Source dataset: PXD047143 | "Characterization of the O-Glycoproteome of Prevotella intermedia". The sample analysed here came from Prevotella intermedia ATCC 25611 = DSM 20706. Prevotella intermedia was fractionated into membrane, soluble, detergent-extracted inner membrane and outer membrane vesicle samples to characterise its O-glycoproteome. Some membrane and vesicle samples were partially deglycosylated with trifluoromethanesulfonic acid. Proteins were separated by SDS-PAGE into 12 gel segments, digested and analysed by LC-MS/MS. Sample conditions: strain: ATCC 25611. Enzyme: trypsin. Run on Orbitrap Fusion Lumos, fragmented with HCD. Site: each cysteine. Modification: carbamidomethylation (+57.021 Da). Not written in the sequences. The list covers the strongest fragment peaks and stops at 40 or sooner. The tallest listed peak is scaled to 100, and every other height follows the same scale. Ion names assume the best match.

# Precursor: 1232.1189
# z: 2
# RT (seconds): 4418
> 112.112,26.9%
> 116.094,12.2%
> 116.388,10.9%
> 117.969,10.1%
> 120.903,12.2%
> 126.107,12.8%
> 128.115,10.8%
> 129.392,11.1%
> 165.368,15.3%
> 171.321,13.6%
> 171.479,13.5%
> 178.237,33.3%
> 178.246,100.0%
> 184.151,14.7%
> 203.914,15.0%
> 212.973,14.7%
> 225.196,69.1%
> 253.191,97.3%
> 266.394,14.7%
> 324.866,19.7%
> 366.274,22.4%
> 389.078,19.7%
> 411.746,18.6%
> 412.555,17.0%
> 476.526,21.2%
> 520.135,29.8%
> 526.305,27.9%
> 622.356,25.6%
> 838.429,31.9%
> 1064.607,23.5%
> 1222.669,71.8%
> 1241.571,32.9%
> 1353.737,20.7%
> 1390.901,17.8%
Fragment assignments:
| m/z | ion |
|---|---|
| 112.112 | a1 |
| 225.196 | a2 |
| 253.191 | b2 |
| 366.274 | b3 |
| 520.135 | internal CEDD |
| 526.305 | b4 |
| 622.356 | y5 |
| 838.429 | y7 |
| 1064.607 | y9 |
| 1222.669 | y11 |
| 1241.571 | b10 |
First choice: [+26.0157]-ILLCEDDENLGTLLSEYLQAK, about even
Precursor neutral mass: 2462.223 Da